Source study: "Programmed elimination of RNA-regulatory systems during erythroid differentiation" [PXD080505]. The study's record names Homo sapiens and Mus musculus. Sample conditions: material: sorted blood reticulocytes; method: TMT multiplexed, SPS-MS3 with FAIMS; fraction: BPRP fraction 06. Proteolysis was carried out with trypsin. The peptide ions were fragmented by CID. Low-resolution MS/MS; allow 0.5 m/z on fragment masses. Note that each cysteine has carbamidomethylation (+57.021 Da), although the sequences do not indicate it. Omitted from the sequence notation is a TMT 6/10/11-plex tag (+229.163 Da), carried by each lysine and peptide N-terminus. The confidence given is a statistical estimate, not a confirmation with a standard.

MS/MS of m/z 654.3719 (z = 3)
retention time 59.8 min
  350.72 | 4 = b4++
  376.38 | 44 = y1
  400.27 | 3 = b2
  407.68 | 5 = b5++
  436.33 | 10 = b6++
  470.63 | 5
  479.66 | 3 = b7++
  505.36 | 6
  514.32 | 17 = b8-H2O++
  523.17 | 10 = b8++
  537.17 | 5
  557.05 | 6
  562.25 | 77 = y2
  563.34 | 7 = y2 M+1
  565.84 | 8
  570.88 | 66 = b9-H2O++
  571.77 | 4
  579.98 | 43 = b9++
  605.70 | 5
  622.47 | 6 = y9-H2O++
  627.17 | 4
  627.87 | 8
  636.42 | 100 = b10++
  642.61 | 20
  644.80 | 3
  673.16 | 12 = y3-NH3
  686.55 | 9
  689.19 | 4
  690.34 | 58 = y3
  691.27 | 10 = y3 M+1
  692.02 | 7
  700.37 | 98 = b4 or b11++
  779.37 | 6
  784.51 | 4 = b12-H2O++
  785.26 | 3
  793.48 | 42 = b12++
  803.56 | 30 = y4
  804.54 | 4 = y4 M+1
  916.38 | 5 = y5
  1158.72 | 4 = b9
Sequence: AVHYNGSSLLQWK, firm, 99%
Precursor mass error: +0.1 ppm | Intensity explained: 87% | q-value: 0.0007 | Neutral mass: 1960.094 Da | Order not fixed by the main ion series: A1-V2, H3-Y4